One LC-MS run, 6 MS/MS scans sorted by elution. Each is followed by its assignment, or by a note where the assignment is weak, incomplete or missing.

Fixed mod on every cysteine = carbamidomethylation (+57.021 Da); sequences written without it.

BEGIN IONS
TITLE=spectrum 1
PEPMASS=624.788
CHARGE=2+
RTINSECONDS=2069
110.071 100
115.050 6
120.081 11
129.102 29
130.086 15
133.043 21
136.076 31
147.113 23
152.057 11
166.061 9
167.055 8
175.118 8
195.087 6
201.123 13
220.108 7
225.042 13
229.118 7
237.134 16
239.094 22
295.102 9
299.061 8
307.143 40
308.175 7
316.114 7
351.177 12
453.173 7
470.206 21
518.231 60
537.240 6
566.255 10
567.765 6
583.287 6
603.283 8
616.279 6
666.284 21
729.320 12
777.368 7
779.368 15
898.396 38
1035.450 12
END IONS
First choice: [Carbamyl]-AVHGEEIYCK - confident
Organism: Homo sapiens
Peak identities: 147.113 -> y1 +K; 307.143 -> y2 +C; 470.206 -> y3 +Y; 583.287 -> y4 +I; 898.396 -> y7 +GEE; 1035.450 -> y8 +H; 518.231 -> y8++; 567.765 -> y9++ +V; 115.050 -> b1 +[Carbamyl]-A; 351.177 -> b3 +VH; 537.240 -> b5 +GE; 666.284 -> b6 +E; 779.368 -> b7 +I; 129.102 -> y1-H2O; 130.086 -> y1-NH3; 616.279 -> prec-NH3++; 195.087 -> internal-HG; 237.134 -> internal-VH; 316.114 -> internal-GEE; 453.173 -> internal-HGEE; 110.071 -> H immonium; 133.043 -> C(cam) immonium; 136.076 -> Y immonium

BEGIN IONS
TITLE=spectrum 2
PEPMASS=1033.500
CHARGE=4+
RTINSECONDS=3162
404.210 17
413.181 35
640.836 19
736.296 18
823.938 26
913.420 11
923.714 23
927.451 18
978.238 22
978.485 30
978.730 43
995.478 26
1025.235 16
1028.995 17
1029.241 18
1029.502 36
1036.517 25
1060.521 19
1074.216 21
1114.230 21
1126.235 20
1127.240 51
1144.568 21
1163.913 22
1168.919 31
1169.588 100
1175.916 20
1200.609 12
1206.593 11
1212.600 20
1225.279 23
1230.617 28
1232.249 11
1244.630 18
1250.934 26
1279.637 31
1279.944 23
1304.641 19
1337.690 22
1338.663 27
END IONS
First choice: GYGYGQ[Deamidated]GAGTLSTDKGESLGIKHEEAPGHRPTTNPNASKF - possible; GYGYGQGAGTLSTDKGESLGIKHEEAPGHRPTTNPNASKF via the M+1 peak - unlikely
Peak identities (first sequence): 995.478 -> y18++; 1144.568 -> y21++ +GIK; 1244.630 -> y23++ +SL; 1337.690 -> y25++ +GE; 1126.235 -> y32+++; 1168.919 -> y34+++ +GA; 978.485 -> y38++++; 1250.934 -> b37+++; 1279.944 -> b38+++ +S; 913.420 -> b19-H2O++; 1028.995 -> prec-H2O++++; 1029.241 -> prec-NH3++++; 978.730 -> y38++++ isotope

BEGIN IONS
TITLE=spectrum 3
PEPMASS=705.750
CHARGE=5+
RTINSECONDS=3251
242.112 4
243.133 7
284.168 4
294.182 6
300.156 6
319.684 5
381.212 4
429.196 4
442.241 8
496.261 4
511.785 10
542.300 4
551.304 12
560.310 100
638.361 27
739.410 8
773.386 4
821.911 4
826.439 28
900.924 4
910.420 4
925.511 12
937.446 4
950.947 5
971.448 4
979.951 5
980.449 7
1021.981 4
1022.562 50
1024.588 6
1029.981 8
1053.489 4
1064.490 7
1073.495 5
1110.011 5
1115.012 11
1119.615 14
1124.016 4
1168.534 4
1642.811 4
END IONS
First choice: ADLECSSPYKPRPPQSSTGSTASPPVSTPVTGHK via the M+1 peak - probable
Organism: Homo sapiens
Peak identities: 284.168 -> y2 +HK; 442.241 -> y4 +TG; 638.361 -> y6 +PV; 319.684 -> y6++; 739.410 -> y7 +T; 826.439 -> y8 +S; 925.511 -> y9 +V; 1022.562 -> y10 +P; 511.785 -> y10++; 1119.615 -> y11 +P; 560.310 -> y11++; 300.156 -> b3 +ADL; 429.196 -> b4 +E; 950.947 -> b17++; 1029.981 -> b19++ +TG; 1073.495 -> b20++ +S; 1124.016 -> b21++ +T; 551.304 -> y11-H2O++; 1064.490 -> b20-H2O++; 1115.012 -> b21-H2O++; 243.133 -> internal-LE; 294.182 -> internal-PPV; 381.212 -> internal-SPPV

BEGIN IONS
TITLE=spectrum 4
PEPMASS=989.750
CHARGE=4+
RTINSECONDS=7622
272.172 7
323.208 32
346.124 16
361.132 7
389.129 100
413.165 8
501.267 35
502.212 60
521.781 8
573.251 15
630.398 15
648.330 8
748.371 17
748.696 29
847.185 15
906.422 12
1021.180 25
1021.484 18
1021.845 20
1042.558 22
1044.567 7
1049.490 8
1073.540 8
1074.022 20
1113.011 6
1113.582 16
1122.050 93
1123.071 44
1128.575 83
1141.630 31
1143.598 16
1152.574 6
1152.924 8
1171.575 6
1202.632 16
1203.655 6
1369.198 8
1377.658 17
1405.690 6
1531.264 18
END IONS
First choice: [Carbamyl]-TDELAPPKPPLPEGEVPPPRPPPPEEKDEEFPEQK - probable
Organism: Homo sapiens
Peak identities: 501.267 -> y4; 648.330 -> y5 +F; 906.422 -> y7 +EE; 1073.540 -> y18++; 1122.050 -> y19++ +P; 748.371 -> y19+++; 1171.575 -> y20++ +V; 1377.658 -> y24++; 1531.264 -> y27++ +PPL; 1021.180 -> y27+++; 1128.575 -> y30+++ +PPK; 389.129 -> b3 +[Carbamyl]-TDE; 502.212 -> b4 +L; 573.251 -> b5 +A; 1202.632 -> b11; 1152.574 -> b31+++; 361.132 -> a3; 323.208 -> internal-PPK; 413.165 -> internal-PEGE; 630.398 -> internal-PPKPPL

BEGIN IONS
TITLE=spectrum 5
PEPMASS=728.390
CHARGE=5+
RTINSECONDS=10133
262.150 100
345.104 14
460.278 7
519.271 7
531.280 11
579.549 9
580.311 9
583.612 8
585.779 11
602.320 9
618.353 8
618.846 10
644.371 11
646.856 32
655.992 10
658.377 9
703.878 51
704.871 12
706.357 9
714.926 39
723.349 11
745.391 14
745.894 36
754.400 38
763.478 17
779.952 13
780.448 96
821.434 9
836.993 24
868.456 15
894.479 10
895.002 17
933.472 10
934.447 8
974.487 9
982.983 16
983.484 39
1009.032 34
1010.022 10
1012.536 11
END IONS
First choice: PHREQ[Deamidated]VDYRKILHESFVGPIFPPIHLAPTDK - possible; PHREQVDYRKILHESFVGPIFPPIHLAPTDK via the M+1 peak - unlikely
Peak identities (first sequence): 531.280 -> y5; 644.371 -> y6 +L; 618.353 -> y11++; 1010.022 -> b16-H2O++

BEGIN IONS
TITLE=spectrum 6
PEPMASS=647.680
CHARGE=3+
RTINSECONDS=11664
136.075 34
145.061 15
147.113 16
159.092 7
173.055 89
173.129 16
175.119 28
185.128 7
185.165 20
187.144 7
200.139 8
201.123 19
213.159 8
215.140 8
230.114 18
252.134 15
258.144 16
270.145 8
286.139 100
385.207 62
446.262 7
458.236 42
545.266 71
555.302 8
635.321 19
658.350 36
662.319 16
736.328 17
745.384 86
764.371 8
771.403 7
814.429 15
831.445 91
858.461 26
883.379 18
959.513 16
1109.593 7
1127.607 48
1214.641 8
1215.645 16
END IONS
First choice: [Carbamyl]-EIVLTQSPATLSLSPGER - confident
Peak identities: 175.119 -> y1 +R; 458.236 -> y4 +PGE; 545.266 -> y5 +S; 658.350 -> y6 +L; 745.384 -> y7 +S; 858.461 -> y8 +L; 959.513 -> y9 +T; 1127.607 -> y11 +PA; 1214.641 -> y12 +S; 173.055 -> b1 +[Carbamyl]-E; 286.139 -> b2 +I; 385.207 -> b3 +V; 814.429 -> b7; 1109.593 -> y11-H2O; 555.302 -> y11-H2O++; 145.061 -> a1; 258.144 -> a2; 173.129 -> internal-LS-CO; 185.165 -> internal-IV-CO; 187.144 -> internal-LT-CO; 201.123 -> internal-LS; 213.159 -> internal-IV; 215.140 -> internal-LT; 230.114 -> internal-TQ; 252.134 -> internal-PAT-H2O; 270.145 -> internal-PAT

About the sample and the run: The analysed material came from Homo sapiens. Experimental condition: material: saphenous vein tissue; clinical group: varicose vein; extract: 0.5 M NaCl extract. Method used for fragmentation: HCD.